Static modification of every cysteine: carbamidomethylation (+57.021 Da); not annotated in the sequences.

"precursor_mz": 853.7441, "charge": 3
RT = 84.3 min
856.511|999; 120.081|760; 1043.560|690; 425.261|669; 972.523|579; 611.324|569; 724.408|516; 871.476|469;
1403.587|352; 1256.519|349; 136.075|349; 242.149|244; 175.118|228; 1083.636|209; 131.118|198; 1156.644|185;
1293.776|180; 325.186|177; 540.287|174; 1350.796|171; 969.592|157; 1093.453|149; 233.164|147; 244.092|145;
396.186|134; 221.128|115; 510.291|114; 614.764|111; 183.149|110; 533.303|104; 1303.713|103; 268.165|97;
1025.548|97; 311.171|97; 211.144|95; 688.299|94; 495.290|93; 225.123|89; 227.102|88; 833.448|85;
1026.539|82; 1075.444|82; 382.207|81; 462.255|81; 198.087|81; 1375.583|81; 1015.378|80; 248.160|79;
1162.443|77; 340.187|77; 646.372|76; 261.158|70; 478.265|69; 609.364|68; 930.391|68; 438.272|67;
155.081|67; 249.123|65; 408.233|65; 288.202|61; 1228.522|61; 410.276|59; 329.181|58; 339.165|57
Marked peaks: {"120.081": "immonium F", "1043.560": "y9", "425.261": "y3", "972.523": "y8", "611.324": "y5", "724.408": "y6", "871.476": "y7", "1403.587": "b11", "1256.519": "b10", "136.075": "immonium Y", "242.149": "b2", "175.118": "y1", "1156.644": "y10", "540.287": "y4", "1093.453": "b9", "233.164": "internal FI-CO", "221.128": "internal TF-CO", "1303.713": "y11", "1025.548": "y9-H2O", "225.123": "b2-NH3", "1026.539": "y9-NH3", "1075.444": "b9-H2O", "1375.583": "a11", "261.158": "internal FI", "930.391": "b8", "249.123": "internal TF", "408.233": "y3-NH3", "288.202": "y2", "1228.522": "a10"}
Possible peptides:
  LQEGYDHSYYFIATFIADHIR - very high, 99%
Elemental formula: C120H167N29O34; Calculated mass: 2558.2230 Da; Intensity explained: 62%; Backbone bonds with an ion: 14 of 20; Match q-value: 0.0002; Protein's organism: Mus musculus; Neutral mass: 2558.210 Da; Order taken from the database: L1-Q2, E3-S8
Apparently also in the isolation window: EGGLGPLNIPLLADVTK (2+), giving b3 244.092, y2 248.160, y4 462.255, y6 646.372, y8 856.511, y9 969.592, y10 1083.636, y12 1293.776, y13 1350.796

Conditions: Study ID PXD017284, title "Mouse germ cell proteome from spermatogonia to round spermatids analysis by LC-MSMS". The sample material stems from Mus musculus. Sample details: material: male germ cells; fraction: fraction 4. Peptides were produced with trypsin as the protease. Precursors were fragmented using HCD; instrument: Q Exactive HF.